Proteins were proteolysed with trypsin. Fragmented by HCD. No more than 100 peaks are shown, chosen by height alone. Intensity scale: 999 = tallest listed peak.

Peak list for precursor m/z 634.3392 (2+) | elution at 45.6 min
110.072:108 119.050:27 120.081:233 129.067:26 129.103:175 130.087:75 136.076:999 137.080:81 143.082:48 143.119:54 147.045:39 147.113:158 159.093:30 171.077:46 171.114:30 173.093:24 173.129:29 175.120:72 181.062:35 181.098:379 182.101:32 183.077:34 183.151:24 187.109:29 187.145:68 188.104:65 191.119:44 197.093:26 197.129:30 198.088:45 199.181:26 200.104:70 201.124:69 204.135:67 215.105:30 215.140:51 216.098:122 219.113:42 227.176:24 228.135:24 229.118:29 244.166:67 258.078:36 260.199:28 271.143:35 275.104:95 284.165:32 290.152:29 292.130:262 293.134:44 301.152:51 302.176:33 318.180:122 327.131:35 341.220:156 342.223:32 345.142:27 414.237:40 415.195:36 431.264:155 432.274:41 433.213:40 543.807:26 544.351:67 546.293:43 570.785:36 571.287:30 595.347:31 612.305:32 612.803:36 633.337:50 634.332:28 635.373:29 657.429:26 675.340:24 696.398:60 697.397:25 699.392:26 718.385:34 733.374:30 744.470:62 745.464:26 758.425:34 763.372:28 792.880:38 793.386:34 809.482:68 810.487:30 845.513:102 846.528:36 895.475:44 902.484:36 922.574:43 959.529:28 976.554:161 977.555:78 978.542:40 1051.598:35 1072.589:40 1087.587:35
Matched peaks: y1 +K at 147.11 | y2 +G at 204.14 | y3 +N at 318.18 | y4 +L at 431.26 | y5 +I at 544.35 | y6 +L at 657.43 | y7 +S at 744.47 | y8 +T at 845.51 | y9 +M at 976.55 | b2 +YQ at 292.13 | y1-H2O at 129.10 | y1-NH3 at 130.09 | y2-NH3 at 187.11 | y3-NH3 at 301.15 | y4-NH3 at 414.24 | y9-NH3 at 959.53 | y10-NH3 at 1087.59 | y10-H2O++ at 543.81 | b2-NH3 at 275.10 | int(ILN) at 341.22 | int(MTSL) at 433.21 | imm Y at 136.08 | imm Y isotope at 137.08 | b2 isotope at 293.13 | int(ILN) isotope at 342.22 | y9 isotope at 977.56
First choice: YQMTSLILNGK
Match confidence: near certain
Close rivals: none close
Chemical formula: C56H94N14O17S
Error: -0.3 ppm
Share of listed intensity explained: 48%
Residues whose order the peaks leave open: Y1-Q2